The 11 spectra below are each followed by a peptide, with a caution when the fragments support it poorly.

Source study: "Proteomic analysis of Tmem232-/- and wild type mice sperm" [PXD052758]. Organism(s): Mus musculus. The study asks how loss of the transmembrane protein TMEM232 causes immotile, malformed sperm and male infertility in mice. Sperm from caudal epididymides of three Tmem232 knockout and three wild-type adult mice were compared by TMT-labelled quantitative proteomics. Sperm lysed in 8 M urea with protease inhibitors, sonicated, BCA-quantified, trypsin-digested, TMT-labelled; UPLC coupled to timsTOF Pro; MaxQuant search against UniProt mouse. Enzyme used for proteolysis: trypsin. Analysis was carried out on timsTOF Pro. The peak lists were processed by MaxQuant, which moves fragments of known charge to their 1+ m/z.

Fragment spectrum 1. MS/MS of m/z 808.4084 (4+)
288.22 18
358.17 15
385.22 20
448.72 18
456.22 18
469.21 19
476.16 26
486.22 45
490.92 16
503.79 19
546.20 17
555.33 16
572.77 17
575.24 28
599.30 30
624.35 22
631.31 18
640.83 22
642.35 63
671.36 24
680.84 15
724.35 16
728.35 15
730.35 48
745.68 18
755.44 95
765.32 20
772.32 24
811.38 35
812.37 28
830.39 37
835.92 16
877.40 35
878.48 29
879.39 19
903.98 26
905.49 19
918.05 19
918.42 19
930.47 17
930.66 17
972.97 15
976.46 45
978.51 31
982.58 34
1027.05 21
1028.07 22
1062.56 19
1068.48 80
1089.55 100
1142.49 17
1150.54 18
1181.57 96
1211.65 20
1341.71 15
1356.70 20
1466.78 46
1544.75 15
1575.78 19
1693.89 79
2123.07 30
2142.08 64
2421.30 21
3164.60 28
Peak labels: 385.22 (y3), 555.33 (y5), 642.35 (y6), 755.44 (y7), 982.58 (y9), 1341.71 (y12), 2142.08 (y20), 728.35 (b6), 976.46 (b8), 1089.55 (b9), 624.35 (y6-H2O), 811.38 (b7-H2O), 1356.70 (b12-H2O), 456.22 (internal NNNL), 486.22 (internal PTSAE)
Proposed peptide: VLC[+57.0215]AFHTFIPTSAEIMAMNNNLLSGITHK (prob. 0.90)
Protein's organism: Mus musculus

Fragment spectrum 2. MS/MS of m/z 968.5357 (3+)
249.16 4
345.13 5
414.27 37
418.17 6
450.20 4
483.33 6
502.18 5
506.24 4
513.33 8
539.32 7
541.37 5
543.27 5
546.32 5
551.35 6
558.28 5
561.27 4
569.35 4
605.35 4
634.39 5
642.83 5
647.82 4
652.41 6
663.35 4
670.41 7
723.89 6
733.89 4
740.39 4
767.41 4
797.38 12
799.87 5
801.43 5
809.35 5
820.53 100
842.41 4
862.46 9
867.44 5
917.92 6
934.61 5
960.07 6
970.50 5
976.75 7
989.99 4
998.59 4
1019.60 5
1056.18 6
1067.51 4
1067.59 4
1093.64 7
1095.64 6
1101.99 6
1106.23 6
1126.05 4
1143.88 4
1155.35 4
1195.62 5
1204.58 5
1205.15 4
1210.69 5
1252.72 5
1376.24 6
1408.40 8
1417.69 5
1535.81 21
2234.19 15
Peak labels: 414.27 (y4), 513.33 (y5), 820.53 (y8), 1093.64 (y10), 2234.19 (y21), 670.41 (b7), 551.35 (b6-H2O), 652.41 (b7-H2O), 1535.81 (b15-H2O), 418.17 (internal VASC[+57.0215])
Proposed peptide: LIAALSTPSQQVQESVASC[+57.0215]LPPLVPAVK (prob. 0.60)

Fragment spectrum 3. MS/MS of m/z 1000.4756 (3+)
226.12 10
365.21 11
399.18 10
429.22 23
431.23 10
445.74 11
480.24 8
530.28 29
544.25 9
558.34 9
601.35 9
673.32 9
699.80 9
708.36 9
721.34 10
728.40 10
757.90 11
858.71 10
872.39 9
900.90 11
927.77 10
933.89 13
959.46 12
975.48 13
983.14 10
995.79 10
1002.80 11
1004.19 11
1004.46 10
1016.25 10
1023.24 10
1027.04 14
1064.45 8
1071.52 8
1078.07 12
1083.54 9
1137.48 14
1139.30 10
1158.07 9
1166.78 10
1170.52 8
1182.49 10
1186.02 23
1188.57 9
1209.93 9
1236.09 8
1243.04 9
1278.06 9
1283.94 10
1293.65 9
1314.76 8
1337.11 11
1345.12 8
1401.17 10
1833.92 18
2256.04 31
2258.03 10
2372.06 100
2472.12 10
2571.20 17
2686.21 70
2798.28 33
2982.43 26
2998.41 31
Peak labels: 445.74 (y8++), 1833.92 (y15), 2256.04 (y18), 2571.20 (y21), 2686.21 (y22)
Proposed peptide: SLLDTVDFC[+57.0215]DTWERLEEC[+57.0215]KDAGLVK (prob. 0.90)
Protein's organism: Mus musculus

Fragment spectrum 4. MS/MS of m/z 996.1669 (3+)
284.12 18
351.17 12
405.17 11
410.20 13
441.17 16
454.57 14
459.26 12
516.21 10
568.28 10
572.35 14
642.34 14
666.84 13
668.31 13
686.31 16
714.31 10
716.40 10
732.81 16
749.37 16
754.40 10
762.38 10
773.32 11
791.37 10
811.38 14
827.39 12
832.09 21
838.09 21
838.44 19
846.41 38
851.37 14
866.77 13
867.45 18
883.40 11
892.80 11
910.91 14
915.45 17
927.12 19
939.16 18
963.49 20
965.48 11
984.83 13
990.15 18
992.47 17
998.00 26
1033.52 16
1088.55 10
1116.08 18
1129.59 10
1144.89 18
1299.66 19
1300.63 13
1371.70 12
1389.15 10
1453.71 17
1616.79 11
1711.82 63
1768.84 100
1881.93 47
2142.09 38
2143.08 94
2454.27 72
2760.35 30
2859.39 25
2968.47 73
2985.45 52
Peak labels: 1453.71 (y12), 1711.82 (y15), 1768.84 (y16), 1881.93 (y17), 998.00 (y18++), 2142.09 (y19), 2760.35 (y25), 992.47 (b9), 668.31 (y11-NH3++), 762.38 (y13-NH3++), 1371.70 (y25-H2O++), 516.21 (b5-H2O), 714.31 (b7-H2O), 827.39 (b8-H2O), 1616.79 (b16-H2O), 990.15 (precursor-H2O+++), 459.26 (internal PTLF), 572.35 (internal PTLFL), 2143.08 (y19 isotope)
Proposed peptide: EPYSGPTLFLLGGNSTYVQPSHHSEIR (prob. 0.90)
Protein's organism: Mus musculus

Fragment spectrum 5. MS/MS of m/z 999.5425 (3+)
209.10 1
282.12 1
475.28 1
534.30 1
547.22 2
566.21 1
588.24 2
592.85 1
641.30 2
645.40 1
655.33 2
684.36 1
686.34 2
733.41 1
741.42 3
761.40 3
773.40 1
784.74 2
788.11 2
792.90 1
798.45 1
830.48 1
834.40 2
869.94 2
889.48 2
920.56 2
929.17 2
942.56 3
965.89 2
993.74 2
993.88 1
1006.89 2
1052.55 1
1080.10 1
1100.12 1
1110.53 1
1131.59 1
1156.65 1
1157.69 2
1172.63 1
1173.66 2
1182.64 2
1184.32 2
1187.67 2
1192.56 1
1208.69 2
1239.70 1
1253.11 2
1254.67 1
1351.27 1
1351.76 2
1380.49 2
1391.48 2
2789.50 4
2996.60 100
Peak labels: 475.28 (y4), 645.40 (y6), 209.10 (b2), 686.34 (b6), 834.40 (b14-NH3++), 993.88 (precursor-NH3+++), 2996.60 (precursor)
Proposed peptide: AHSYQVWTALLDWLKPNSQLGIQTVK (prob. 0.60)

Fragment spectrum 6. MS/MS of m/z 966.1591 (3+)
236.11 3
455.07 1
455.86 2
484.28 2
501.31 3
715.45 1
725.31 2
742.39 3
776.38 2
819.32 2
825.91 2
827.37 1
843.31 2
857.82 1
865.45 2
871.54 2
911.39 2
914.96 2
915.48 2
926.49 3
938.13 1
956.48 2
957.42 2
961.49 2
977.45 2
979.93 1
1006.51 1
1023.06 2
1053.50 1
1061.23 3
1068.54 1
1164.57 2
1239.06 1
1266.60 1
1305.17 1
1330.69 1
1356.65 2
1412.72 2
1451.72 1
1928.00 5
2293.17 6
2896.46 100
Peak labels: 501.31 (y4), 715.45 (y6), 871.54 (y8), 742.39 (y13++), 914.96 (y16++), 1928.00 (y17), 1305.17 (y24++), 1068.54 (b11), 2896.46 (precursor)
Proposed peptide: LSSTESGAHVVTPFHC[+57.0215]SDLGVTILVNR (prob. 0.90)
Protein's organism: Mus musculus

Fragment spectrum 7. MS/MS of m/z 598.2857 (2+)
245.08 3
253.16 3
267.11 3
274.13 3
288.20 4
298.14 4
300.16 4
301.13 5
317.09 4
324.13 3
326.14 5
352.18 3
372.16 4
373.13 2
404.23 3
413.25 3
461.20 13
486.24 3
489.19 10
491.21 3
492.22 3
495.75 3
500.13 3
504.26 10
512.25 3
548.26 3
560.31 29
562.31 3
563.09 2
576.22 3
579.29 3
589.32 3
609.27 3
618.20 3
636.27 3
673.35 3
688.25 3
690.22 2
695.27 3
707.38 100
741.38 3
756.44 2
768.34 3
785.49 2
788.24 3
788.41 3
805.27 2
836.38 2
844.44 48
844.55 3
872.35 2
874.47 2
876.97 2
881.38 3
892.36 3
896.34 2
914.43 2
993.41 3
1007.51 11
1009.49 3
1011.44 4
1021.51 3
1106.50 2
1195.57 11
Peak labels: 560.31 (y5), 707.38 (y6), 844.44 (y7), 1007.51 (y8), 504.26 (y8++), 489.19 (b4), 636.27 (b5), 836.38 (b7), 495.75 (y8-NH3++), 461.20 (a4), 1195.57 (precursor), 372.16 (internal HFS)
Proposed peptide: GMYHFSIQGR (prob. 0.99)
Protein's organism: Mus musculus

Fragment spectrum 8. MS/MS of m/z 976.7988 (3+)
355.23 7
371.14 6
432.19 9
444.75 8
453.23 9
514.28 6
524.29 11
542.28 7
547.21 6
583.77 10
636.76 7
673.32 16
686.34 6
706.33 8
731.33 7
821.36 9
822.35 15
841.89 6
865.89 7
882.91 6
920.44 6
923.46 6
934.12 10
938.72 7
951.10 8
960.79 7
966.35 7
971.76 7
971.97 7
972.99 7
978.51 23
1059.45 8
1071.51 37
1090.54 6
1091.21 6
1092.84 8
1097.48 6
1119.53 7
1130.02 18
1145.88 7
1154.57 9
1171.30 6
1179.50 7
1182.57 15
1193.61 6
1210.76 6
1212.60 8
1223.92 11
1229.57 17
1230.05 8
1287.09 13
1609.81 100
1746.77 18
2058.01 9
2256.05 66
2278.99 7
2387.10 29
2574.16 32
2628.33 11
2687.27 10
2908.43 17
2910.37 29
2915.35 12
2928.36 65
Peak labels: 706.33 (y7), 821.36 (y8), 1609.81 (y15), 1071.51 (y20++), 2256.05 (y21), 2387.10 (y22), 1229.57 (y23++), 1287.09 (y24++), 542.28 (b5), 673.32 (b6), 1119.53 (y21-H2O++), 453.23 (b4-H2O), 2928.36 (precursor)
Proposed peptide: EILDAMNSDC[+57.0215]GIPLTHLQVDGGMTANR (prob. 0.90)
Protein's organism: Mus musculus

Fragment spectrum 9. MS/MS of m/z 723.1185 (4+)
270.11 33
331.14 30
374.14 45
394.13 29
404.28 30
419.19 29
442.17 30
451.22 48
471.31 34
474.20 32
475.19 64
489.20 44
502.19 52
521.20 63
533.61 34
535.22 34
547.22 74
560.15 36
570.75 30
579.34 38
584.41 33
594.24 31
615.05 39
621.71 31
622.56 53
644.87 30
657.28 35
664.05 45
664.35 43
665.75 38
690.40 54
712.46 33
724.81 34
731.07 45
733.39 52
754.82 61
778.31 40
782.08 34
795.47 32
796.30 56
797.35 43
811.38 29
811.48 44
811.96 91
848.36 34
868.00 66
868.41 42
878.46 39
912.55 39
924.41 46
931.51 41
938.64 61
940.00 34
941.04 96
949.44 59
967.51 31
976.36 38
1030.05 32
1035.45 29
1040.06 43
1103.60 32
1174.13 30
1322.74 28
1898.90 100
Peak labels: 584.41 (y5), 712.46 (y6), 938.64 (y8), 1322.74 (y11), 868.00 (y15++), 940.00 (y17++), 796.30 (b6), 931.51 (y17-NH3++), 1103.60 (y20-NH3++), 502.19 (b4-H2O), 778.31 (b6-H2O)
Proposed peptide: EENFFESQGSIDALC[+57.0215]SHLLQLKPVK (prob. 0.90)
Protein's organism: Mus musculus

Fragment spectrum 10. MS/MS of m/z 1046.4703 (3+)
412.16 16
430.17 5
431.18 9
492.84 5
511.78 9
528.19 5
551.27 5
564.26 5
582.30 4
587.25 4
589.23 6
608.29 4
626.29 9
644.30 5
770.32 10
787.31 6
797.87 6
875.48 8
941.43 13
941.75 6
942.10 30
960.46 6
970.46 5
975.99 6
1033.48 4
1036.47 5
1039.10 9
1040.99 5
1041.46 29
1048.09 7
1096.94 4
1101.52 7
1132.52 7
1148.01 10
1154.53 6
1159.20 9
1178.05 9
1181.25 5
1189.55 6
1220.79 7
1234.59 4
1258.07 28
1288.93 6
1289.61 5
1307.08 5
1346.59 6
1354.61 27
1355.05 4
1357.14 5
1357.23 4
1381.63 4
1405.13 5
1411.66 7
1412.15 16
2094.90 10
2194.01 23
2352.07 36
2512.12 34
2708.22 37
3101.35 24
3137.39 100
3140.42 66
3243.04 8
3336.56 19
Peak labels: 875.48 (y8), 511.78 (y9++), 2194.01 (y19), 1148.01 (y20++), 2352.07 (y21), 2512.12 (y22), 2708.22 (y24), 1354.61 (y24++), 1411.66 (y25++), 941.43 (y25+++), 430.17 (b3), 626.29 (b5), 797.87 (y14-NH3++), 412.16 (b3-H2O), 608.29 (b5-H2O), 3137.39 (precursor)
Proposed peptide: EWNPVC[+57.0215]GTNGFTYSNEC[+57.0215]VFC[+57.0215]NAKIAAK (prob. 0.90)
Protein's organism: Mus musculus

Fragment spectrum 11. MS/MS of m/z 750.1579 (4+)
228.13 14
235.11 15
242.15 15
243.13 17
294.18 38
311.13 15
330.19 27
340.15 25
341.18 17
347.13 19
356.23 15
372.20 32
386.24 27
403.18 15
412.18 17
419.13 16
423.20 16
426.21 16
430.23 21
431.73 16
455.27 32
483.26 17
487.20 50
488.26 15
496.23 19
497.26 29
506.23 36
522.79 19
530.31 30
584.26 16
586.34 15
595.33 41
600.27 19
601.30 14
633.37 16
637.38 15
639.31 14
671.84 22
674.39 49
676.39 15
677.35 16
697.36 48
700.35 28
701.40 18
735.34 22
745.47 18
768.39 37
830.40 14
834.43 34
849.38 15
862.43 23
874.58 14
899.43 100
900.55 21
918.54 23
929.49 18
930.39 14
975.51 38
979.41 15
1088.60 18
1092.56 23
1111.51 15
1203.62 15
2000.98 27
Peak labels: 386.24 (y4), 242.15 (y5++), 701.40 (y7), 2000.98 (y19), 228.13 (b3), 674.39 (b7), 900.55 (b9), 1092.56 (b21++)
Proposed peptide: GVALVHPLLPGSSTVMVHDLC[+57.0215]LAFPAPAK (prob. 0.90)
Protein's organism: Mus musculus